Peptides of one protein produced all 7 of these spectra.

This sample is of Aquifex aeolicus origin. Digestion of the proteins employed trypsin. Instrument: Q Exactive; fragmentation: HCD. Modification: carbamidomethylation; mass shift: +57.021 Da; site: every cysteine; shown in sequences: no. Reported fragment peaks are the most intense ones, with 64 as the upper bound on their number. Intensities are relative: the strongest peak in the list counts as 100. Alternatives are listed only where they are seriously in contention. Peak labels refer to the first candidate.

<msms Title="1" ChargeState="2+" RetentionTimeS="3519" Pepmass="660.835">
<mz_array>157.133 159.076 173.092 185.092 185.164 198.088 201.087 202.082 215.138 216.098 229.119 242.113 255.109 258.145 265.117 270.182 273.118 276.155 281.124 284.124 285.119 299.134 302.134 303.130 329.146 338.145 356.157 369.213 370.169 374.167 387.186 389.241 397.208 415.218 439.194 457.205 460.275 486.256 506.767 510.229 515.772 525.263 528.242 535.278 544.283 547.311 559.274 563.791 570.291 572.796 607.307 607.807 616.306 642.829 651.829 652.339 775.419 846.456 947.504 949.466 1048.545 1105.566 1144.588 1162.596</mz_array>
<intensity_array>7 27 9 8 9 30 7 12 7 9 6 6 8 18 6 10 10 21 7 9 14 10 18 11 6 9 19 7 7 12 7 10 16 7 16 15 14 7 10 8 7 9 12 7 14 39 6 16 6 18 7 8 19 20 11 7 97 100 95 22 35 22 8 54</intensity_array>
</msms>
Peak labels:
- y2 +EK, 276.155
- y3 +I, 389.241
- y4 +A, 460.275
- y5 +S, 547.311
- y7 +LD, 775.419
- y8 +A, 846.456
- y9 +T, 947.504
- y10 +T, 1048.545
- y11 +G, 1105.566
- y12 +G, 1162.596
- b2 +AS, 159.076
- b3 +G, 216.098
- b4 +G, 273.118
- b5 +T, 374.167
- y2-H2O, 258.145
- y8-NH3^2+, 415.218
- y10-H2O^2+, 515.772
- y11-H2O^2+, 544.283
- y12-H2O, 1144.588
- y12-H2O^2+, 572.796
- y13-H2O^2+, 616.306
- b3-H2O, 198.088
- b4-H2O, 255.109
- b5-H2O, 356.157
- b6-H2O, 457.205
- b7-H2O, 528.242
- prec-H2O^2+, 651.829
- internal TA, 173.092
- internal SGG, 202.082
- internal LD, 229.119
- internal SGGT, 303.130
- internal ALDS, 387.186
What it could be:
1. ASGGTTALDSAIEK | very high, 99%

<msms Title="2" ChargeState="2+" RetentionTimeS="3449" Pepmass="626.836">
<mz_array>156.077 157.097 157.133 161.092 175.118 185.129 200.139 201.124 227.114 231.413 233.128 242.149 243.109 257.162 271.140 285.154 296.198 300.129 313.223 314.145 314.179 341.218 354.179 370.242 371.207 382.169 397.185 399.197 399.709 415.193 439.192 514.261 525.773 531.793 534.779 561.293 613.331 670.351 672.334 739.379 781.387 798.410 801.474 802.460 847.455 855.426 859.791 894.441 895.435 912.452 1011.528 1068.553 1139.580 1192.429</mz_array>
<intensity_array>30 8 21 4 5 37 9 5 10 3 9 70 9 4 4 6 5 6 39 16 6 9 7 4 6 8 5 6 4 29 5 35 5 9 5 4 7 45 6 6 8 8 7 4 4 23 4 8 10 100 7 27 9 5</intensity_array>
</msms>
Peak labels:
- y1 +H, 156.077
- y2 +A, 227.114
- y3 +S, 314.145
- y4 +T, 415.193
- y5 +V, 514.261
- y6 +V, 613.331
- y7 +G, 670.351
- y8 +Q, 798.410
- y8^2+, 399.709
- y9 +G, 855.426
- y10 +G, 912.452
- y11 +V, 1011.528
- y12^2+ +G, 534.779
- y13 +A, 1139.580
- b2 +IA, 185.129
- b3 +G, 242.149
- b4 +V, 341.218
- y4-H2O, 397.185
- y8-NH3, 781.387
- y10-H2O, 894.441
- y12-H2O^2+, 525.773
- y13-H2O^2+, 561.293
- a2, 157.133
- a4, 313.223
- internal GV, 157.097
- internal VT, 201.124
- internal GGQ, 243.109
- internal GVGG, 271.140
- internal QGV, 285.154
- internal GGQG, 300.129
What it could be:
1. IAGVGGQGVVTSAH | very high, 99%

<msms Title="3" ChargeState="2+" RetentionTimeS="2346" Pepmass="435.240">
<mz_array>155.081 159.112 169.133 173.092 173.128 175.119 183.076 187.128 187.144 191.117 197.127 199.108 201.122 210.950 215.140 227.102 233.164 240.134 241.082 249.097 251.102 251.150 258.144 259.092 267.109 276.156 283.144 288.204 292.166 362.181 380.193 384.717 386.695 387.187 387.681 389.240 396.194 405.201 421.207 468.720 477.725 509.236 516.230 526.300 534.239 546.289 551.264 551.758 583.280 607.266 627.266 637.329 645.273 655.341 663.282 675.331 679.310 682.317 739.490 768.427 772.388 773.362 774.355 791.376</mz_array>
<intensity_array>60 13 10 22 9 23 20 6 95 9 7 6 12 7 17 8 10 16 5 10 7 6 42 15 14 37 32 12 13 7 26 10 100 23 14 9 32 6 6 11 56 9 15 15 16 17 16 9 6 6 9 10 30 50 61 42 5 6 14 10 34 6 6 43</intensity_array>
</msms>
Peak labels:
- y2 +EK, 276.156
- y3 +I, 389.240
- y4 +H, 526.300
- y5 +E, 655.341
- y6 +L, 768.427
- y6^2+, 384.717
- b2 +TL, 215.140
- y2-H2O, 258.144
- y5-H2O, 637.329
- b2-H2O, 197.127
- a2, 187.144
- internal LEH-H2O, 362.181
- internal LEH, 380.193
- internal EHIE, 509.236
What it could be:
1. TLEHIEK | very high, 99%

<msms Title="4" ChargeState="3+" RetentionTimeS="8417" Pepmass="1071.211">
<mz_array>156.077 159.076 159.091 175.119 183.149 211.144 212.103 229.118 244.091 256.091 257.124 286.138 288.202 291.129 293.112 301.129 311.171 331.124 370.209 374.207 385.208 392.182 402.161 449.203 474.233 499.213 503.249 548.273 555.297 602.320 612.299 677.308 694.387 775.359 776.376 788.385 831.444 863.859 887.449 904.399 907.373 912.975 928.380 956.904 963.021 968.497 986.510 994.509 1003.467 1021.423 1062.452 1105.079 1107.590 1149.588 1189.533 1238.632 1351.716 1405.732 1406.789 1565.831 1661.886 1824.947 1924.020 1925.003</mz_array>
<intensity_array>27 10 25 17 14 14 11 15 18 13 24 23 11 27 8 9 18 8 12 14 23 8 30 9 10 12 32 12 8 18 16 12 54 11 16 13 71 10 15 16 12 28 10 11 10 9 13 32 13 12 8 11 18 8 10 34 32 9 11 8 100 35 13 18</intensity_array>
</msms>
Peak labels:
- y1 +H, 156.077
- y2 +T, 257.124
- y3 +I, 370.209
- y6 +PQV, 694.387
- y7 +H, 831.444
- y8 +Y, 994.509
- y9 +I, 1107.590
- y10 +M, 1238.632
- y11 +I, 1351.716
- y14 +PNV, 1661.886
- y15 +Y, 1824.947
- y15^2+, 912.975
- y16 +V, 1924.020
- y19^2+ +GEV, 1105.079
- y24^2+, 1405.732
- b2 +AS, 159.076
- b4 +DQ, 402.161
- b5 +P, 499.213
- b6 +I, 612.299
- b7 +Y, 775.359
- b8 +E, 904.399
- b9 +V, 1003.467
- b11 +GE, 1189.533
- b3-H2O, 256.091
- internal PI-CO, 183.149
- internal PI, 211.144
- internal PN, 212.103
- internal EV, 229.118
- internal DQ, 244.091
- internal EVG, 286.138
- internal YE, 293.112
- internal YH, 301.129
- internal PNV, 311.171
- internal SDQ, 331.124
- internal PIY, 374.207
- internal VGEV, 385.208
- internal YEV, 392.182
- internal YEVG, 449.203
- internal VYPN, 474.233
- internal PIYE, 503.249
- internal PNVIM, 555.297
- internal PIYEV, 602.320
What it could be:
1. ASDQPIYEVGEVVYPNVIMIYHPQVITH | very high, 99%

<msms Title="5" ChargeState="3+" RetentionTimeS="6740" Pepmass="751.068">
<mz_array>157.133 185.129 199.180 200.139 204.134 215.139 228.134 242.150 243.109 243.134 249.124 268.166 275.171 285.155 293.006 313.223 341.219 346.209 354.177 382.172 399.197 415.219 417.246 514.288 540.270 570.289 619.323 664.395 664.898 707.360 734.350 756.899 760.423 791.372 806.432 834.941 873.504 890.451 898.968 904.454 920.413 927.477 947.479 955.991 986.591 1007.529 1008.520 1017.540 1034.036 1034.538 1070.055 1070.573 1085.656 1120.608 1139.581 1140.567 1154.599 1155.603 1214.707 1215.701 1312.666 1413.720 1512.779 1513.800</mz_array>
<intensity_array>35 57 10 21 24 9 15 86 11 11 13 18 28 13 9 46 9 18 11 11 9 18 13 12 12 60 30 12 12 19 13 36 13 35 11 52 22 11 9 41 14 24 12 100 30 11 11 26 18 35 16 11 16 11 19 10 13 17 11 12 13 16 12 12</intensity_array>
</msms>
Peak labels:
- y2 +GK, 204.134
- y3 +A, 275.171
- y4 +A, 346.209
- y5 +A, 417.246
- y7 +AM, 619.323
- y8 +N[Deamidated], 734.350
- y9 +G, 791.372
- y10 +I, 904.454
- y11 +I, 1017.540
- y12 +H, 1154.599
- y14 +SA, 1312.666
- y15 +T, 1413.720
- y15^2+, 707.360
- y16 +V, 1512.779
- y16^2+, 756.899
- y17^2+ +V, 806.432
- y18^2+ +G, 834.941
- y19^2+ +Q, 898.968
- y20^2+ +G, 927.477
- y21^2+ +G, 955.991
- y23^2+ +GV, 1034.036
- b2 +IA, 185.129
- b3 +G, 242.150
- b4 +V, 341.219
- y19-NH3^2+, 890.451
- y21-NH3^2+, 947.479
- a2, 157.133
- a4, 313.223
- internal AGV, 228.134
- internal GGQ, 243.109
- internal QGV, 285.155
- y23^2+ iso1, 1034.538
- y12 iso1, 1155.603
What it could be:
1. IAGVGGQGVVTSAHIIGN[Deamidated]AMAAAGK | very high, 99%

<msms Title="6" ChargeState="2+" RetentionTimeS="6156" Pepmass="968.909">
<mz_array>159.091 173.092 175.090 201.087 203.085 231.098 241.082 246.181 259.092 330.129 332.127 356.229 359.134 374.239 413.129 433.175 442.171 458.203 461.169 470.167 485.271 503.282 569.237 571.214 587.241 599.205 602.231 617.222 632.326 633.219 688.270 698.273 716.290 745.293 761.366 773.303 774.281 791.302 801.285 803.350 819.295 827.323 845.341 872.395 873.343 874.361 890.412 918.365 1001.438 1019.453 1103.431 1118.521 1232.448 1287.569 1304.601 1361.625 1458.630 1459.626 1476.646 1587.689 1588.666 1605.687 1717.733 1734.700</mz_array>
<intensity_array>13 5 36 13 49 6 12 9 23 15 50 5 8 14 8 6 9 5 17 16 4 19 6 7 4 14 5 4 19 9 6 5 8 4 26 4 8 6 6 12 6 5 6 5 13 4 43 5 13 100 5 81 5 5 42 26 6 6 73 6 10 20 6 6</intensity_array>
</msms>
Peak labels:
- y2 +VK, 246.181
- y3 +Q, 374.239
- y4 +E, 503.282
- y5 +E, 632.326
- y6 +E, 761.366
- y7 +E, 890.412
- y8 +E, 1019.453
- y9 +V, 1118.521
- y10 +W, 1304.601
- y11 +G, 1361.625
- y12 +N[Deamidated], 1476.646
- y13 +E, 1605.687
- y13^2+, 803.350
- b2 +MA, 203.085
- b3 +E, 332.127
- b4 +E, 461.169
- b6 +N[Deamidated]G, 633.219
- b7 +W, 819.295
- b8 +V, 918.365
- y3-H2O, 356.229
- y4-H2O, 485.271
- y7-H2O, 872.395
- y8-H2O, 1001.438
- y10-NH3, 1287.569
- y12-H2O, 1458.630
- y12-NH3, 1459.626
- y13-H2O, 1587.689
- y13-NH3, 1588.666
- b7-H2O, 801.285
- a2, 175.090
- a4, 433.175
- a7, 791.302
- internal AE-CO, 173.092
- internal AE, 201.087
- internal EE-CO, 231.098
- internal EE-H2O, 241.082
- internal EE, 259.092
- internal AEE, 330.129
- internal N[Deamidated]GW, 359.134
- internal N[Deamidated]GWV, 458.203
- imm. W, 159.091
What it could be:
1. MAEEN[Deamidated]GWVEEEEEQVK | very high, 99%

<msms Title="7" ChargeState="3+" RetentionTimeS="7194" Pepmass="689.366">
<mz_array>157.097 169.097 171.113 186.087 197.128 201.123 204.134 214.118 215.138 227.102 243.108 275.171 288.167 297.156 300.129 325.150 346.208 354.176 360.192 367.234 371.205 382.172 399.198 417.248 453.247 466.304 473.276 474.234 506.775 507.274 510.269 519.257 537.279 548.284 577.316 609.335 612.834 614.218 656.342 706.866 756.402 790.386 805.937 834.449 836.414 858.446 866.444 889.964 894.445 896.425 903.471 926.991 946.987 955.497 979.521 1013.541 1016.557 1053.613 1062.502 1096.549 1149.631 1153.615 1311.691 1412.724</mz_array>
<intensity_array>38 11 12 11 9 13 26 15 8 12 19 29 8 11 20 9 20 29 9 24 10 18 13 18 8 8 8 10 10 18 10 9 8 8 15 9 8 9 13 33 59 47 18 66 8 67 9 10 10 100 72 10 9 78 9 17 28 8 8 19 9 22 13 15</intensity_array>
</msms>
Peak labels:
- y2 +GK, 204.134
- y3 +A, 275.171
- y4 +A, 346.208
- y5 +A, 417.248
- y6 +M, 548.284
- y9 +GNA, 790.386
- y10 +I, 903.471
- y11 +I, 1016.557
- y12 +H, 1153.615
- y12^2+, 577.316
- y13^2+ +A, 612.834
- y14 +S, 1311.691
- y14^2+, 656.342
- y15 +T, 1412.724
- y15^2+, 706.866
- y16^2+ +V, 756.402
- y17^2+ +V, 805.937
- y18^2+ +G, 834.449
- y20^2+ +GQ, 926.991
- y21^2+ +G, 955.497
- b2 +GV, 157.097
- b3 +G, 214.118
- b5 +GQ, 399.198
- y19-NH3^2+, 889.964
- y21-NH3^2+, 946.987
- b5-NH3, 382.172
- b7-H2O, 537.279
- a5, 371.205
- internal IG, 171.113
- internal GQ, 186.087
- internal VT, 201.123
- internal GGQ, 243.108
- internal GGQG, 300.129
What it could be:
1. GVGGQGVVTSAHIIGNAMAAAGK | very high, 99%

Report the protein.
Ferredoxin oxidoreductase gamma subunit (forG2, O67231).

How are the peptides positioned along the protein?
IAGVGGQGVVTSAH (8-21), IAGVGGQGVVTSAHIIGNAMAAAGK (8-32), GVGGQGVVTSAHIIGNAMAAAGK (10-32), ASDQPIYEVGEVVYPNVIMIYHPQVITH (55-82), TLEHIEK (159-165), ASGGTTALDSAIEK (178-191), MAEENGWVEEEEEQVK (213-228).

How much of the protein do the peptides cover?
Coverage by residue: 90 of 230 (39%).